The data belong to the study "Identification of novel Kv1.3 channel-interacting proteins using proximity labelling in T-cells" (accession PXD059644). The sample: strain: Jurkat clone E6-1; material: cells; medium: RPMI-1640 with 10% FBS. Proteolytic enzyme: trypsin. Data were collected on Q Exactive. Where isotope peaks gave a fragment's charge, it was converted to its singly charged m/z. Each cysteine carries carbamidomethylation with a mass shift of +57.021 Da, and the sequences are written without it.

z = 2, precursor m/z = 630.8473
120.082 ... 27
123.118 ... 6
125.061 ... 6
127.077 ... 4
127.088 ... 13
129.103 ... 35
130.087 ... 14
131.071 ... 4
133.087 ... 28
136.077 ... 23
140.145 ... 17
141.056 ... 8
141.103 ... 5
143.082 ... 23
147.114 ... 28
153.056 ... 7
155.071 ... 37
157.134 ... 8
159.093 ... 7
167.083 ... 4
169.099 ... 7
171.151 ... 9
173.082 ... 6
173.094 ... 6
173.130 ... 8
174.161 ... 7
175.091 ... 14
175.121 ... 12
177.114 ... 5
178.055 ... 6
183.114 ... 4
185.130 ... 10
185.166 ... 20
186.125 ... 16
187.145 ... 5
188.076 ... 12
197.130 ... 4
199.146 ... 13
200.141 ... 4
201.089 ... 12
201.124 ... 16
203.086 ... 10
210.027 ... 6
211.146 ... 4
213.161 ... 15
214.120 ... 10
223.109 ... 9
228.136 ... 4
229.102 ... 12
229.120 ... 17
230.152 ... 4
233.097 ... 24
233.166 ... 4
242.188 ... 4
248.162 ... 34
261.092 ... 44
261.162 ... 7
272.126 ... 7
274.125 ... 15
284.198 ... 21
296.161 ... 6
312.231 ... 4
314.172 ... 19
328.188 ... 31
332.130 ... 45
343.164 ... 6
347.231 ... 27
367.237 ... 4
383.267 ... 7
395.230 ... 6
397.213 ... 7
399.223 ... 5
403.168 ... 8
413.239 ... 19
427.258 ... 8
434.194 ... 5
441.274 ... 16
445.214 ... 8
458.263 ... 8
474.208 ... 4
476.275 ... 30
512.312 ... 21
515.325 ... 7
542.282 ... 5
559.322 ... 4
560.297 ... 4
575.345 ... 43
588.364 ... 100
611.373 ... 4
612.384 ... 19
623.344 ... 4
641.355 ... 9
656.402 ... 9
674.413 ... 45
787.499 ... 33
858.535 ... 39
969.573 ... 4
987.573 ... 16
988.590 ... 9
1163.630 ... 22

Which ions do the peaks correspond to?
- y1+ +K, 147.11
- y2+ +T, 248.16
- y3+ +V, 347.23
- y4+ +E, 476.28
- y5+ +V, 575.35
- y6+ +V, 674.41
- y7+ +L, 787.50
- y8+ +A, 858.54
- y9+ +E, 987.57
- b2+ +AA, 143.08
- b3+ +M, 274.13
- b4+ +E, 403.17
- b5+ +A, 474.21
- y1-H2O+, 129.10
- y1-NH3+, 130.09
- y2-H2O+, 230.15
- y4-H2O+, 458.26
- y6-H2O+, 656.40
- y9-H2O+, 969.57
- ALV internal, 284.20
- EAL-H2O internal, 296.16
- LVV internal, 312.23
- EAL internal, 314.17
- VVE internal, 328.19
- AME internal, 332.13
- ALVV internal, 383.27
- EALV internal, 413.24
- VVEV internal, 427.26
- LVVE internal, 441.27
- MEAL internal, 445.21

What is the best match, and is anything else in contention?
AAMEALVVEVTK, probability 99%

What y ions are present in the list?
y1, y2, y3, y4, y5, y6, y7, y8 and y9.

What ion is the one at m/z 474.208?
The m/z 474.208 peak is b5+, meaning the first 5 residues (AAMEA), charge 1+.